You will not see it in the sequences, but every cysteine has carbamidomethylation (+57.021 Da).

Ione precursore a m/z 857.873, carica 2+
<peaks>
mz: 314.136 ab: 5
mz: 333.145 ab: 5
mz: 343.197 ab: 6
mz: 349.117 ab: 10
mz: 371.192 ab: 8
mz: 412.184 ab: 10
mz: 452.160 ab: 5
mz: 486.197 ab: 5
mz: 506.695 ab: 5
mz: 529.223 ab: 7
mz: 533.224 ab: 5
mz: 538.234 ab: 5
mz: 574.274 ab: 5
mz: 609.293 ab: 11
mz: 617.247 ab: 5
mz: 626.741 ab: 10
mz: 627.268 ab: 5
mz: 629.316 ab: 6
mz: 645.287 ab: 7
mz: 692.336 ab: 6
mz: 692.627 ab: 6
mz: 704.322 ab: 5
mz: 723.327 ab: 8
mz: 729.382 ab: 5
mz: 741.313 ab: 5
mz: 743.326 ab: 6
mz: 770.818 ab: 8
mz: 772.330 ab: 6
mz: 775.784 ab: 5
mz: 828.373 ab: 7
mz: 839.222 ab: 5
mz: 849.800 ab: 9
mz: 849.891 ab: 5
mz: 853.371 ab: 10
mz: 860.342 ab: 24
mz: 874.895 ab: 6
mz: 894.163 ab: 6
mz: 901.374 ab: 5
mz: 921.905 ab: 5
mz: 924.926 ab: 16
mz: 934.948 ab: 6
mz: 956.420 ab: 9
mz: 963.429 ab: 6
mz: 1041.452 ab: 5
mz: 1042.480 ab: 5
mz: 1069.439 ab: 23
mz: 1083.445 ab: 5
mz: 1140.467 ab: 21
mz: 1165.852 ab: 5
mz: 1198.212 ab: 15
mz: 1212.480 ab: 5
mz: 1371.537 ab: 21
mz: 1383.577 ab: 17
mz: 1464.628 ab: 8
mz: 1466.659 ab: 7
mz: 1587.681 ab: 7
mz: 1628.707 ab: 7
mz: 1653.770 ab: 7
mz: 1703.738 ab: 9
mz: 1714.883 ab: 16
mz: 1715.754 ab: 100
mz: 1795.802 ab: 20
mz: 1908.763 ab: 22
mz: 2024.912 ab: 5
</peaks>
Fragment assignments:
m/z 627.268: y5
m/z 1069.439: y9
m/z 1140.467: y10
m/z 349.117: b3
m/z 743.326: b7-NH3
Leading candidate: TSCLLANPACYDSSR
Probability correct: 90%
Theoretical neutral mass: 1713.7451 Da
Matched intensity: 10%
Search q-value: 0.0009
Stretches of unproven order: T1-C3, N7-C10, Y11-R15

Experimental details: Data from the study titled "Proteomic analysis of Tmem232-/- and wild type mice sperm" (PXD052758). The sample comes from Mus musculus. The sample: material: sperm from caudal epididymis; time: 8 weeks old; multiplexed genotypes: Tmem232 knockout and wild type. The proteins underwent trypsin digestion. The experiment used timsTOF Pro as its mass spectrometer. These are deconvoluted peaks, so an ion of higher charge, the precursor included, can appear at its 1+ m/z.